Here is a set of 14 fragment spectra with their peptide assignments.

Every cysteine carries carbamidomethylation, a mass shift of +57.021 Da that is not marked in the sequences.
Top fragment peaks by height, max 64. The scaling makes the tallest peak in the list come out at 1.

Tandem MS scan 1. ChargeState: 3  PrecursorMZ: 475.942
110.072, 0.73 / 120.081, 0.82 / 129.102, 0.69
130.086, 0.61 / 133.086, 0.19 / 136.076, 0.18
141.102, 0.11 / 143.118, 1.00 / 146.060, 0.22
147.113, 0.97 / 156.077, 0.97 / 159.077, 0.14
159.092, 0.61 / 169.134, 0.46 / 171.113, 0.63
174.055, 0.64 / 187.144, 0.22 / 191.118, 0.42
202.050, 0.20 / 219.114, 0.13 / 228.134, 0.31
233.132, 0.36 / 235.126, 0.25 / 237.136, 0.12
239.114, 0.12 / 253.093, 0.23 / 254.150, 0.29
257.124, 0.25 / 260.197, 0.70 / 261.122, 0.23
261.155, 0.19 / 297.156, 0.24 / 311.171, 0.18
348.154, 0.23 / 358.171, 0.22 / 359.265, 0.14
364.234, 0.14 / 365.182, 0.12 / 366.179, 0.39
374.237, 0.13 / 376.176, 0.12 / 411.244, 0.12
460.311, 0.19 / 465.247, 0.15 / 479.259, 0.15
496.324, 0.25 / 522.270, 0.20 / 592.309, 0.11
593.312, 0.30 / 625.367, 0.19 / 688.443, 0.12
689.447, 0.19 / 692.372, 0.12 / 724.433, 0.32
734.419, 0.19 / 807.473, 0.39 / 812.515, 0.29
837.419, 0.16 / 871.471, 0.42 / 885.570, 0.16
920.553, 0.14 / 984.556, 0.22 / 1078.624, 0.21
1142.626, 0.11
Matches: {"LGIGTLM[Oxidation]VEHVLK": 0.99}
Chemical formula: C64H112N16O18S
What each peak is:
  143.118 a2
  147.113 y1
  110.072 imm. H
  260.197 y2
  129.102 y1-H2O
  171.113 b2
  130.086 y1-NH3
  871.471 y7
  807.473 y7-CH4SO
  366.179 internal VEH
  724.433 y6
  228.134 internal GIG
  496.324 y4
  984.556 y8
  1078.624 y10-CH4SO
  625.367 y5
  479.259 internal EHVL
  465.247 internal VEHV
  359.265 y3
  920.553 y8-CH4SO
  1142.626 y10

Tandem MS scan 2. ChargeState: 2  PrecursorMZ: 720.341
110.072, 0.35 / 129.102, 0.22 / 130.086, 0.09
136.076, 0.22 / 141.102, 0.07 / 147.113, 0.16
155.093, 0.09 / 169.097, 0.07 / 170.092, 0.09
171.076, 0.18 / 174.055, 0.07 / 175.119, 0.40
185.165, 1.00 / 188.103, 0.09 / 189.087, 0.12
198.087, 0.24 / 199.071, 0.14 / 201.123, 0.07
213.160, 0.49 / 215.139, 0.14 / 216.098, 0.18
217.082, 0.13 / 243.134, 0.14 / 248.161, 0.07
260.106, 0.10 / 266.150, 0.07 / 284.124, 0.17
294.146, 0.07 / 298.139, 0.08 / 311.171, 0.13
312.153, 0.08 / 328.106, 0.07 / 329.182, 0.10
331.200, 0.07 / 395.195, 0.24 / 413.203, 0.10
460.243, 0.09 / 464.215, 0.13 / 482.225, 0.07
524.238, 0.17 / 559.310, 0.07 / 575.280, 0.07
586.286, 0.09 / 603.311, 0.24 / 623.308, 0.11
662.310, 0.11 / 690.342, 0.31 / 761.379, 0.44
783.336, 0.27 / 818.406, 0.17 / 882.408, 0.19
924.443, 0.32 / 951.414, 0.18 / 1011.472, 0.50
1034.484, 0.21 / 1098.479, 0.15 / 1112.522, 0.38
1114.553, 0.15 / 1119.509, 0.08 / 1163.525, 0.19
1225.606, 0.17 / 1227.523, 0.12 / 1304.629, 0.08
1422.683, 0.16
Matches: {"VLESEVCVEM[Oxidation]TK": 0.99}
Chemical formula: C59H102N14O23S2
What each peak is:
  185.165 a2
  213.160 b2
  783.336 y6
  395.195 y3
  129.102 y1-H2O
  1034.484 y9-CH4SO
  1163.525 y10-CH4SO
  882.408 y7
  818.406 y7-CH4SO
  524.238 y4
  147.113 y1
  1098.479 y9
  1227.523 y10
  623.308 y5
  130.086 y1-NH3
  460.243 y4-CH4SO
  559.310 y5-CH4SO
  331.200 y3-CH4SO
  248.161 y2

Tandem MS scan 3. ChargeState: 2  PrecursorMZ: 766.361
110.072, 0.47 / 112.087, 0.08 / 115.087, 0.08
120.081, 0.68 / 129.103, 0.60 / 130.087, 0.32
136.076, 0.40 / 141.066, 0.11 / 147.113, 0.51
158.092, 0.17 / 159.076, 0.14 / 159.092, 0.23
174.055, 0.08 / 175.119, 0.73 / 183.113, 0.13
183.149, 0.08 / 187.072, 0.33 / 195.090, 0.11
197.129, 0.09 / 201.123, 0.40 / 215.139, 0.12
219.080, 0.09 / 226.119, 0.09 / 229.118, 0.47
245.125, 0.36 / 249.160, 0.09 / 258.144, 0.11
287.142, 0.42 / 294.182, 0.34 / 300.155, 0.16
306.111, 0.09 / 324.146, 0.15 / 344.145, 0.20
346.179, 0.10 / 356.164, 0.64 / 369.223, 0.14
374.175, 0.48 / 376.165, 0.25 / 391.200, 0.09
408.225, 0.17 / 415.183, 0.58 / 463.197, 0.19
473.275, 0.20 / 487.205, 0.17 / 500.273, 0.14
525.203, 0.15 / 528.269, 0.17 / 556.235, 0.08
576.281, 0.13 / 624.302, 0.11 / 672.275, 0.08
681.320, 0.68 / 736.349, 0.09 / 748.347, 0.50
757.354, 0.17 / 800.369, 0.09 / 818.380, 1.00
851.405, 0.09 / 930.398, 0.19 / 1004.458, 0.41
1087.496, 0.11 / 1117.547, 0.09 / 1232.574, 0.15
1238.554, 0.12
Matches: {"ADLDLWHGSENFK": 0.99}
Chemical formula: C69H98N18O22
What each peak is:
  818.380 y7
  120.081 imm. F
  681.320 y6
  129.103 y1-H2O
  415.183 b4
  147.113 y1
  229.118 internal DL
  110.072 imm. H
  1004.458 y8
  201.123 internal DL-CO
  294.182 y2
  187.072 b2
  130.087 y1-NH3
  159.092 imm. W
  344.145 internal DLD
  408.225 y3
  757.354 p-H2O++
  528.269 b5
  300.155 b3
  1232.574 y10
  324.146 internal WH
  500.273 a5
  159.076 a2
  1238.554 b11
  195.090 internal HG
  624.302 y5
  1117.547 y9
  851.405 b7
  800.369 y7-H2O
  391.200 y3-NH3

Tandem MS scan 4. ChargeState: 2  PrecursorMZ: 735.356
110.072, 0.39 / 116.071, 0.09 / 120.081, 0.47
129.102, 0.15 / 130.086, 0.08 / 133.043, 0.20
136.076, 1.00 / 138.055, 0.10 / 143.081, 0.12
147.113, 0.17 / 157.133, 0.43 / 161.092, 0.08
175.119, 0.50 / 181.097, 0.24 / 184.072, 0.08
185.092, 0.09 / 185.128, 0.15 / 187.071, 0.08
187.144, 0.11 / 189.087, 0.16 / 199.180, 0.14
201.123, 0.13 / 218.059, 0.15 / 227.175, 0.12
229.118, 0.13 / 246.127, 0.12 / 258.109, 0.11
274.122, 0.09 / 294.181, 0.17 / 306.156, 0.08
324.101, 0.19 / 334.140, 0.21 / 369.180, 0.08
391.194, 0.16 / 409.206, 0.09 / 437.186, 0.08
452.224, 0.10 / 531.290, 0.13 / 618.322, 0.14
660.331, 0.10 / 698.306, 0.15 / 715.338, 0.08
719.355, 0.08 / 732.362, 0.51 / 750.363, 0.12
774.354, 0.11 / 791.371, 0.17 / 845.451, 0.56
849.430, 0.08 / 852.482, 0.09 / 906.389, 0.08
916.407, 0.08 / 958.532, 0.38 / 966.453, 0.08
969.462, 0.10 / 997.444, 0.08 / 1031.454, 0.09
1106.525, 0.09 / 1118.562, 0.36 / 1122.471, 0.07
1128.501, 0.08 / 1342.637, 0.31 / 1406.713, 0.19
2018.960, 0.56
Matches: {"STYCLLNNLTDR": 0.99}
Chemical formula: C61H100N18O22S
What each peak is:
  136.076 imm. Y
  845.451 y7
  732.362 y6
  175.119 y1
  958.532 y8
  1118.562 y9
  334.140 b3-H2O
  133.043 imm. C(cam)
  189.087 b2
  391.194 y3
  618.322 y5
  161.092 a2
  715.338 y6-NH3
  437.186 internal YCL

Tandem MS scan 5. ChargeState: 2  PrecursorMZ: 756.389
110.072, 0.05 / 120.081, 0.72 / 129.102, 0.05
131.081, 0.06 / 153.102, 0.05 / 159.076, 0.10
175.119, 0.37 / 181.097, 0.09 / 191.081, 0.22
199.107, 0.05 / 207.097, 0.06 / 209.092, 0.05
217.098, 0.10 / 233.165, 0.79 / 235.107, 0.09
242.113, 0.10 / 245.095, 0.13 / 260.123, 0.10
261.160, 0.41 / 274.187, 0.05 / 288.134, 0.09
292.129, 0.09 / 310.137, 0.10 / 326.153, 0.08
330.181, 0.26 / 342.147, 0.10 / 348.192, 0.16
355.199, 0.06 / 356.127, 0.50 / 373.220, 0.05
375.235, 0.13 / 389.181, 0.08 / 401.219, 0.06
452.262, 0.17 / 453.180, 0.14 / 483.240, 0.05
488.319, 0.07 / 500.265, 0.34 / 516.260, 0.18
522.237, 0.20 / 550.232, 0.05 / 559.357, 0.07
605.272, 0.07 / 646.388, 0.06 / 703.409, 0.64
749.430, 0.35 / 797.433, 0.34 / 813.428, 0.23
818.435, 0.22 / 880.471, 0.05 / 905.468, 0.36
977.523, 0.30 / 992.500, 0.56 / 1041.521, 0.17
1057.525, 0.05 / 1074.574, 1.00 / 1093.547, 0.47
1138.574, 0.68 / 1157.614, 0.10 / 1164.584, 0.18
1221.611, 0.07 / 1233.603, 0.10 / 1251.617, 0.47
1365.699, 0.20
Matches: {"LFSATSSDGSALTVR": 0.99}
Chemical formula: C64H106N18O24
What each peak is:
  233.165 a2
  120.081 imm. F
  703.409 y7
  992.500 y10
  1093.547 y11
  1251.617 y13
  261.160 b2
  175.119 y1
  905.468 y9
  330.181 b3-H2O
  818.435 y8
  1164.584 y12
  348.192 b3
  375.235 y3
  242.113 internal SAT-H2O
  217.098 internal FS-H2O
  159.076 internal SA
  1233.603 y13-H2O
  260.123 internal SAT
  235.107 internal FS
  559.357 y5
  488.319 y4
  131.081 internal SA-CO
  401.219 b4-H2O
  646.388 y6
  274.187 y2

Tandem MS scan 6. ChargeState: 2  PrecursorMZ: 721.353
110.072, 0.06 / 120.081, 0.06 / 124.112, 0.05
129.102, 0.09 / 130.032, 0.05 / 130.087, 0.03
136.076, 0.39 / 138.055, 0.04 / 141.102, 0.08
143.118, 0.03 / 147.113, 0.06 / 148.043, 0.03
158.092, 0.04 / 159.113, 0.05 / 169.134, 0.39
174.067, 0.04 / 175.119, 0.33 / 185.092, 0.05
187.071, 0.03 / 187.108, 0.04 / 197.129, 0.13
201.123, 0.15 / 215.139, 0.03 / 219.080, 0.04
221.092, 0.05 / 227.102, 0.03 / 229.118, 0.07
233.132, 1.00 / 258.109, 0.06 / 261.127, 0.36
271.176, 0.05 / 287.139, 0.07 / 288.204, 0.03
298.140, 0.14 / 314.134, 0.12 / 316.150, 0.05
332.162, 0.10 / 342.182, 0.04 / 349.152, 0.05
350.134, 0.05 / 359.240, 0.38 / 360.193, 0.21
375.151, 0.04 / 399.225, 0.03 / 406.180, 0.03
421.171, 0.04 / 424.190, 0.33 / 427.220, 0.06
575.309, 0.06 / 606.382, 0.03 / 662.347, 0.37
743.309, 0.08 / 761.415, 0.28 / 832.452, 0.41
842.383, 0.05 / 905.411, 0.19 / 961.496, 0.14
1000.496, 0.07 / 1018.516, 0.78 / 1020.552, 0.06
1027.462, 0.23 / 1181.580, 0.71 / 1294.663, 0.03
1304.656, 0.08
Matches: {"M[Oxidation]LYGEAVSTDAIR": 0.90, "M[Oxidation]IYGEAVSTDAIR": 0.10}
I/L variants: identical fragment masses.
Chemical formula: C61H100N16O22S
What each peak is (top candidate):
  233.132 a2
  1018.516 y10
  1181.580 y11
  832.452 y8
  136.076 imm. Y
  359.240 y3
  662.347 y6
  261.127 b2
  175.119 y1
  424.190 b3
  761.415 y7
  360.193 b3-CH4SO
  961.496 y9
  197.129 b2-CH4SO
  575.309 y5
  258.109 internal GEA
  221.092 internal YG
  271.176 y2-NH3
  159.113 internal VS-CO
  350.134 internal YGE
  421.171 internal YGEA
  375.151 internal STDA
  158.092 y1-NH3
  187.108 internal VS
  187.071 internal GE
  1294.663 y12
  288.204 y2
  406.180 b3-H2O

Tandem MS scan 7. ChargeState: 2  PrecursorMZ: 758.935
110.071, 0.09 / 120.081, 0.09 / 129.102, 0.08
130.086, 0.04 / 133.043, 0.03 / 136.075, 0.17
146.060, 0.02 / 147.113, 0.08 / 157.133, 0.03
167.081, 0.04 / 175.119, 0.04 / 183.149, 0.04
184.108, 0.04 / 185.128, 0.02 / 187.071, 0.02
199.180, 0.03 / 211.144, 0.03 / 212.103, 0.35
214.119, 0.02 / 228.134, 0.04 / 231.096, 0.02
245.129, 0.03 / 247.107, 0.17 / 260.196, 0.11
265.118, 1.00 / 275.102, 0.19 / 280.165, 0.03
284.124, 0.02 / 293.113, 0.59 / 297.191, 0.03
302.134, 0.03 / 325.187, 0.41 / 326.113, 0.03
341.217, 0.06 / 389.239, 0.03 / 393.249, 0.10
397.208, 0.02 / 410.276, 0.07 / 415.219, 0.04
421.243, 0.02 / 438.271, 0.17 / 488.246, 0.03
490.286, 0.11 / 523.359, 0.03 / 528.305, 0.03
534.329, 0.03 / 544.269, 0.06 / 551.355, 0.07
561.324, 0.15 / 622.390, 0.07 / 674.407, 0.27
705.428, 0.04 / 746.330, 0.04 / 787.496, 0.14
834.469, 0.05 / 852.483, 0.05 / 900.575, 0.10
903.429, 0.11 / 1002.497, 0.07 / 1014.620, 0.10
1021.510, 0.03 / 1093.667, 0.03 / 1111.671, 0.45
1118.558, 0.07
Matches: {"EYIPNLILATELK": 0.99}
Chemical formula: C71H117N15O21
What each peak is:
  265.118 a2
  293.113 b2
  1111.671 y10
  325.187 internal IPN
  212.103 internal PN
  674.407 y6
  275.102 b2-H2O
  136.075 imm. Y
  438.271 internal IPNL
  561.324 y5
  787.496 y7
  490.286 y4
  260.196 y2
  1014.620 y9
  900.575 y8
  147.113 y1
  129.102 y1-H2O
  622.390 internal PNLILA
  551.355 internal PNLIL
  341.217 internal NLI
  184.108 internal PN-CO
  415.219 internal LATE
  130.086 y1-NH3
  183.149 internal IP-CO
  228.134 internal NL
  157.133 internal LA-CO
  488.246 internal YIPN
  211.144 internal IP
  302.134 internal ATE
  1093.667 y10-H2O
  389.239 y3
  284.124 internal ATE-H2O
  231.096 internal TE
  185.128 internal LA

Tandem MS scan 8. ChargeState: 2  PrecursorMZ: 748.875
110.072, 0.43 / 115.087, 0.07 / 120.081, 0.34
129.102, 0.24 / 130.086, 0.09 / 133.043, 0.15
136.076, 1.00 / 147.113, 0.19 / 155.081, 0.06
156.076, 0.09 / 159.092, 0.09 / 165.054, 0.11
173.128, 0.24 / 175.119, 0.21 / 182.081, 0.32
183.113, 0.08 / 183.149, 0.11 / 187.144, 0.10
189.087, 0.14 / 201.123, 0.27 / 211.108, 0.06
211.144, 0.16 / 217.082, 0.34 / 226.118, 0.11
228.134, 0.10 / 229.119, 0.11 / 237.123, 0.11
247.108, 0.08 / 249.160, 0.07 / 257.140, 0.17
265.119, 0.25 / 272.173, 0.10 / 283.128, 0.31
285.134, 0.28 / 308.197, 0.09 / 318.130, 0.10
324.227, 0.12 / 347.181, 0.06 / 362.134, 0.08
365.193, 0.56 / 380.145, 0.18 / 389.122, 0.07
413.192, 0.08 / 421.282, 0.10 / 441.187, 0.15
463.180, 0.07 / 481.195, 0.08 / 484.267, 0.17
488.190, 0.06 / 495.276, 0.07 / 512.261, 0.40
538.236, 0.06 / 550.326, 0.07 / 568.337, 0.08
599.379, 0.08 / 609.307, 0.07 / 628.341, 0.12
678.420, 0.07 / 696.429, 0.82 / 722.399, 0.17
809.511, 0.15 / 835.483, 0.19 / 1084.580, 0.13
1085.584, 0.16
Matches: {"VQHFPIIYTDTY": 0.99}
Chemical formula: C72H101N15O20
What each peak is:
  136.076 imm. Y
  365.193 b3
  110.072 imm. H
  512.261 b4
  217.082 internal TD
  120.081 imm. F
  182.081 y1
  283.128 y2
  285.134 internal HF
  265.119 y2-H2O
  835.483 b7
  380.145 y3-H2O
  484.267 a4
  257.140 internal HF-CO
  722.399 b6
  211.144 internal PI
  189.087 internal TD-CO
  324.227 internal PII
  183.149 internal PI-CO
  318.130 internal TDT
  228.134 b2
  481.195 y4-H2O
  413.192 internal QHF
  211.108 b2-NH3
  347.181 b3-H2O

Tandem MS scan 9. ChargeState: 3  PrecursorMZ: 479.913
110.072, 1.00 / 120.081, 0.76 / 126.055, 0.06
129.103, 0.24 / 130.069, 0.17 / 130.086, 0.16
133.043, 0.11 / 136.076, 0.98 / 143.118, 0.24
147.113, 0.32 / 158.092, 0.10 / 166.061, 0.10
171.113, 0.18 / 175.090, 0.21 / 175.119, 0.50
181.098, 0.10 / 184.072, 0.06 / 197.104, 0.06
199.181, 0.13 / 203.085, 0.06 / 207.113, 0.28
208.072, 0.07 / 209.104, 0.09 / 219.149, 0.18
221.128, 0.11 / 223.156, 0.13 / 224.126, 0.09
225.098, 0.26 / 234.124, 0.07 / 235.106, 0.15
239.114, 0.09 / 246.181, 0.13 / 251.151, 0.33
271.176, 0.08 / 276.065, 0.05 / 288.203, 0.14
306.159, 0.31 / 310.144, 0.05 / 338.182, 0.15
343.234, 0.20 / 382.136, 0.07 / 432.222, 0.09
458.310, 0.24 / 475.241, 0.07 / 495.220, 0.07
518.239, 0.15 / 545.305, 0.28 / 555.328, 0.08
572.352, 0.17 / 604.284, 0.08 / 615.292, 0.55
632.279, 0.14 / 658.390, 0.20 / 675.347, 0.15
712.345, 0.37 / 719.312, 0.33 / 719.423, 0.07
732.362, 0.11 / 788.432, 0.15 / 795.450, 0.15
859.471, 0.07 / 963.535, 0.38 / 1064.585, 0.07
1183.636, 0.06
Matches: {"SHLHEDFNGLIR": 0.99}
Chemical formula: C63H96N20O19
What each peak is:
  110.072 imm. H
  120.081 imm. F
  175.119 y1
  719.312 b6
  225.098 b2
  458.310 y4
  572.352 y5
  338.182 b3
  288.203 y2
  158.092 y1-NH3
  432.222 internal FNGL
  604.284 b5
  555.328 y5-NH3
  271.176 y2-NH3
  495.220 internal LHED
  382.136 internal HED
  719.423 y6
  475.241 b4
  197.104 a2

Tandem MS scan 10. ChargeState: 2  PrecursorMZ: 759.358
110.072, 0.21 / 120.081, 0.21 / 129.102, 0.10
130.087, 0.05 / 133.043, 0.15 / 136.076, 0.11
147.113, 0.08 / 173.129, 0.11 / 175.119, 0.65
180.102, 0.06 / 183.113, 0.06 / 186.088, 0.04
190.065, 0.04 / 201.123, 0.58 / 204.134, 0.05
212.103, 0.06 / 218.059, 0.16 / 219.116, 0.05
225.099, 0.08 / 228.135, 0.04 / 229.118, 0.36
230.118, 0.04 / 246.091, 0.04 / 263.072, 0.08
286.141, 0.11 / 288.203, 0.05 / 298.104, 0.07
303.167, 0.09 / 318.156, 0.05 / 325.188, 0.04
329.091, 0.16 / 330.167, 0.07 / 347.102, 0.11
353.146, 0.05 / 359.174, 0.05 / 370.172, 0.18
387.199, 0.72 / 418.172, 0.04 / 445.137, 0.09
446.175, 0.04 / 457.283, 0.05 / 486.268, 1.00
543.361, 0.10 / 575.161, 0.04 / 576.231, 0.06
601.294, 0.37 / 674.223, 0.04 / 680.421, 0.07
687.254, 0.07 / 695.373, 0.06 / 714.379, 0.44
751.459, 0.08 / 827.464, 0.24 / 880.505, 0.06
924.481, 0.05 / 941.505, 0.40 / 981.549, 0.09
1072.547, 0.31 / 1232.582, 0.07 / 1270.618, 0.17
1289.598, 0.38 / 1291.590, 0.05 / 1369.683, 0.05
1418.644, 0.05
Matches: {"VEGCMNLLDVPDR": 0.99}
Chemical formula: C62H104N18O22S2
What each peak is:
  486.268 y4
  387.199 y3
  175.119 y1
  201.123 a2
  714.379 y6
  941.505 y8
  1289.598 y11
  601.294 y5
  229.118 b2
  1072.547 y9
  827.464 y7
  370.172 y3-NH3
  329.091 internal EGC-H2O
  218.059 internal GC
  133.043 imm. C(cam)
  286.141 b3
  347.102 internal EGC
  1232.582 y10
  924.481 y8-NH3
  359.174 internal MNL
  1418.644 y12
  246.091 internal MN
  228.135 internal NL
  446.175 b4
  190.065 internal GC-CO
  674.223 b6-NH3

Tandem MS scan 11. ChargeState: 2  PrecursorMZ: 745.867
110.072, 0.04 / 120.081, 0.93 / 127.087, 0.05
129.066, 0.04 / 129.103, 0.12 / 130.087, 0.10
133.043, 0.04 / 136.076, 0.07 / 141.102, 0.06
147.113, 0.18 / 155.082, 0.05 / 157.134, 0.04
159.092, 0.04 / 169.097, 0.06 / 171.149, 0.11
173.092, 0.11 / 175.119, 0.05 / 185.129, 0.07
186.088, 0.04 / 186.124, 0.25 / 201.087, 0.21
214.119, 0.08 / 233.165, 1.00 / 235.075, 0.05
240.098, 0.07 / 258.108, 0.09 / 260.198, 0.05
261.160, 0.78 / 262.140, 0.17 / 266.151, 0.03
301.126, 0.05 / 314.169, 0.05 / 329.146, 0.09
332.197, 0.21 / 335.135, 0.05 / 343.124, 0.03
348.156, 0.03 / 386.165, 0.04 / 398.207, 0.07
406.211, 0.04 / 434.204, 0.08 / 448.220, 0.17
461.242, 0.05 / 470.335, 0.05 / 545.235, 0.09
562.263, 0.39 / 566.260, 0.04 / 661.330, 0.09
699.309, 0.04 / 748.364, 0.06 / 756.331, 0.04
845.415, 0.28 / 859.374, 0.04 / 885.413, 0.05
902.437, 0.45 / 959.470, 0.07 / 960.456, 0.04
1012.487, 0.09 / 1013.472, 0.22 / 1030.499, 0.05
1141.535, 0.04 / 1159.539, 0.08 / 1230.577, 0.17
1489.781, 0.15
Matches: {"FLAEQGPSVNWDK": 0.99}
Chemical formula: C68H99N17O21
What each peak is:
  233.165 a2
  120.081 imm. F
  261.160 b2
  902.437 y8
  562.263 y4
  845.415 y7
  186.124 internal VN-CO
  1013.472 y9-NH3
  201.087 internal AE
  332.197 b3
  147.113 y1
  448.220 y3
  262.140 y2
  1230.577 y11
  129.103 y1-H2O
  173.092 internal AE-CO
  130.087 y1-NH3
  1012.487 y9-H2O
  545.235 y4-NH3
  329.146 internal AEQ
  661.330 y5
  258.108 internal EQ
  214.119 internal VN
  1159.539 y10
  185.129 internal LA
  398.207 internal PSVN
  240.098 internal EQ-H2O
  748.364 y6
  314.169 internal LAE
  127.087 internal GP-CO
  1030.499 y9
  461.242 b4
  155.082 internal GP
  885.413 y8-NH3
  699.309 internal PSVNWD
  157.134 internal LA-CO
  1141.535 y10-H2O
  386.165 internal AEQG
  186.088 internal QG
  159.092 imm. W

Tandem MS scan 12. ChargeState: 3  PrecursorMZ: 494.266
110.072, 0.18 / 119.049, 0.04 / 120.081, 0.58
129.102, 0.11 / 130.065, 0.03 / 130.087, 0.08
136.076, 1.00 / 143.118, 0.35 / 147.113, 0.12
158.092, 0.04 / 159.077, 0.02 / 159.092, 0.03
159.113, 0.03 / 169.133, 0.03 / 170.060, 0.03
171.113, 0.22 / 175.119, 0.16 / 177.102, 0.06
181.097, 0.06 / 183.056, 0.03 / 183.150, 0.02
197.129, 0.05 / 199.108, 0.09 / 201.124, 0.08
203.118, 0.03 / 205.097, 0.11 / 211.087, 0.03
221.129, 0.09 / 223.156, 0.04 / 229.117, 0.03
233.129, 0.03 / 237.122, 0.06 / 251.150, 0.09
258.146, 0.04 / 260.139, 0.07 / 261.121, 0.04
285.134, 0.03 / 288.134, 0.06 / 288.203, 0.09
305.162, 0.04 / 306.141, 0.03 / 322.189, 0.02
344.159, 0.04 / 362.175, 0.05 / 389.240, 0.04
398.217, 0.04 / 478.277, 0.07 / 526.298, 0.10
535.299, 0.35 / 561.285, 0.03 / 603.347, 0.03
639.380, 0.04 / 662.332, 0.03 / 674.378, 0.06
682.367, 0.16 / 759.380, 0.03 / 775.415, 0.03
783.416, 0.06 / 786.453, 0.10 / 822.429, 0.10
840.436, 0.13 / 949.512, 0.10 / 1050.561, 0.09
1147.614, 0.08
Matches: {"GLYPTYFLHLEK": 0.99}
Chemical formula: C73H105N15O18
What each peak is:
  136.076 imm. Y
  120.081 imm. F
  143.118 a2
  171.113 b2
  110.072 imm. H
  147.113 y1
  129.102 y1-H2O
  949.512 y7
  526.298 y4
  786.453 y6
  199.108 internal PT
  1050.561 y8
  251.150 internal LH
  1147.614 y9
  130.087 y1-NH3
  181.097 internal PT-H2O
  389.240 y3
  261.121 internal YP
  223.156 internal LH-CO
  258.146 y2-H2O
  398.217 internal FLH
  639.380 y5
  759.380 internal PTYFLH
  561.285 internal YFLH
  233.129 internal YP-CO

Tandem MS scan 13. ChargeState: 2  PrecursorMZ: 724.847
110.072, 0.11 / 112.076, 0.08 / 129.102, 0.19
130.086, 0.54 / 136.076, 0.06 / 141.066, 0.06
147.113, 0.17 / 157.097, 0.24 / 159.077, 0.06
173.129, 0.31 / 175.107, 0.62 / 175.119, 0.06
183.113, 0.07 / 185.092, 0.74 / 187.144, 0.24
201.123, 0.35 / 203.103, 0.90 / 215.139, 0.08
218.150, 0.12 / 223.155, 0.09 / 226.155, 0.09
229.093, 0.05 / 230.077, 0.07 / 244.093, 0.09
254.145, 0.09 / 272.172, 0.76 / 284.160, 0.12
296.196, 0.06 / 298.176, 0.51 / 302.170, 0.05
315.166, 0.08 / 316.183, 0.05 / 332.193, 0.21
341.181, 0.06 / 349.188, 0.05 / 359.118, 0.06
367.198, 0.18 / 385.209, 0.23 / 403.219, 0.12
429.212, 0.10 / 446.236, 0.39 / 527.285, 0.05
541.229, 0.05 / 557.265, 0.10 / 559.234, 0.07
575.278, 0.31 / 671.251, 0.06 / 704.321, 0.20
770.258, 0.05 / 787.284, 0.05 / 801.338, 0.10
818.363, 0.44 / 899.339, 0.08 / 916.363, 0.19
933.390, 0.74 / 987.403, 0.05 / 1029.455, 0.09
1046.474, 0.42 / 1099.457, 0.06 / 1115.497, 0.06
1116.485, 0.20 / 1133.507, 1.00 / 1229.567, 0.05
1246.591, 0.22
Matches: {"TTISLDNEENNAK": 0.99}
Chemical formula: C58H97N17O26
What each peak is:
  1133.507 y10
  203.103 b2
  185.092 b2-H2O
  933.390 y8
  175.107 a2
  130.086 y1-NH3
  298.176 b3-H2O
  818.363 y7
  1046.474 y9
  446.236 y4
  201.123 y2-NH3
  575.278 y5
  187.144 internal TI-CO
  385.209 b4-H2O
  1246.591 y11
  332.193 y3
  1116.485 y10-NH3
  704.321 y6
  916.363 y8-NH3
  129.102 y1-H2O
  147.113 y1
  403.219 b4
  218.150 y2
  284.160 internal TIS-H2O
  557.265 y5-H2O
  429.212 y4-NH3
  801.338 y7-NH3
  244.093 internal NE
  1029.455 y9-NH3
  315.166 y3-NH3
  215.139 internal TI
  230.077 internal DN
  1115.497 y10-H2O
  359.118 internal DNE
  1229.567 y11-NH3
  316.183 b3
  229.093 internal NN
  302.170 internal TIS

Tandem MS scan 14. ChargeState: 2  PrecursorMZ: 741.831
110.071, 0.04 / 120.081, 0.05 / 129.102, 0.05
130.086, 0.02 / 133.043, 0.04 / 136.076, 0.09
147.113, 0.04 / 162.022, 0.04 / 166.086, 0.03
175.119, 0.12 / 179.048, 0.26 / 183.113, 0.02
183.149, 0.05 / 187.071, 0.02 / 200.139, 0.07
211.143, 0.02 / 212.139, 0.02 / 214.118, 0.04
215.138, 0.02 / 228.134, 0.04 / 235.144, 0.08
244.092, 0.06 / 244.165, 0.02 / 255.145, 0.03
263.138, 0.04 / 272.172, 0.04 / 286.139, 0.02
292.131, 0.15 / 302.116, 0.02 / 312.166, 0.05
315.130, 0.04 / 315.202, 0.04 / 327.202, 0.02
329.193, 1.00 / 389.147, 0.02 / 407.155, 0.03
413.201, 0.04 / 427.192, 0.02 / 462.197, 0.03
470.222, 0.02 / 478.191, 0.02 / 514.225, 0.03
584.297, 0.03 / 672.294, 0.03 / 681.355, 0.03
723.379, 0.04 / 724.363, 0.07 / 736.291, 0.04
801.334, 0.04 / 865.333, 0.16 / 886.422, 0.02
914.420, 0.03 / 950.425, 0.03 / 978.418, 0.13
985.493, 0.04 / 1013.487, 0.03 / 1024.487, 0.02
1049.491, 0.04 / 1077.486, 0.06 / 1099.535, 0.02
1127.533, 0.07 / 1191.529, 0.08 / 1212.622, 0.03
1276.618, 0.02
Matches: {"RTEM[Oxidation]SDEIVNLC": 0.99}
Chemical formula: C58H99N17O24S2
What each peak is:
  179.048 y1
  865.333 b7
  292.131 y2
  978.418 b8
  1191.529 b10
  1127.533 b10-CH4SO
  1077.486 b9
  133.043 imm. C(cam)
  801.334 b7-CH4SO
  736.291 b6
  1049.491 a9
  914.420 b8-CH4SO
  1013.487 b9-CH4SO
  672.294 b6-CH4SO
  950.425 a8
  327.202 internal IVN
  389.147 y3-NH3

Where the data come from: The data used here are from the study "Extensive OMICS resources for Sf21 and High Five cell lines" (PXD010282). The study covers Spodoptera frugiperda and Trichoplusia ni. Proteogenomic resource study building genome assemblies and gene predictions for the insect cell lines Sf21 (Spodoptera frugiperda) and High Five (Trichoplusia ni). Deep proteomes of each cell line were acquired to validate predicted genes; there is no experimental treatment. Peptides were produced with trypsin as the protease. Note that fragments of known charge are reported as if singly charged.